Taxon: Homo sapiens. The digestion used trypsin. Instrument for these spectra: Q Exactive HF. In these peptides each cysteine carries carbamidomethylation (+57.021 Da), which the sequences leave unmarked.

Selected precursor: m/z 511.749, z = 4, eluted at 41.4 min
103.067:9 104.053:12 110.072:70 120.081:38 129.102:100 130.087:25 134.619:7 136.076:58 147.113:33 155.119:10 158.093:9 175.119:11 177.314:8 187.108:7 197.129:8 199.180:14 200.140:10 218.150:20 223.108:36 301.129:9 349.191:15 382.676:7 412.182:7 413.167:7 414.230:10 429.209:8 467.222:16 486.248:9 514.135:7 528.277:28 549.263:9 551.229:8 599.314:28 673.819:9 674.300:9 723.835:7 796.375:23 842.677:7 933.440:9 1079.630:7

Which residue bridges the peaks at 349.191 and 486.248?
The gap equals 137.057 and corresponds to histidine (H), which has a residue mass of 137.059.

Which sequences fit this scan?
- NAKDVAVSYYHFYHMAK, 99%

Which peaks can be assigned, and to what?
104.053	immonium M
110.072	immonium H
120.081	immonium F
129.102	y(1)-H2O
130.087	y(1)-NH3
136.076	immonium Y
147.113	y(1)
158.093	a(2)
187.108	int VS
200.140	y(2)-H2O
218.150	y(2)
301.129	int YH
349.191	y(3)
412.182	b(4)-NH3
429.209	b(4)
467.222	y(7)++
486.248	y(4)
528.277	b(5)
599.314	b(6)
796.375	y(6)
933.440	y(7)

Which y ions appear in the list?
y1, y2, y3, y4, y6 and y7.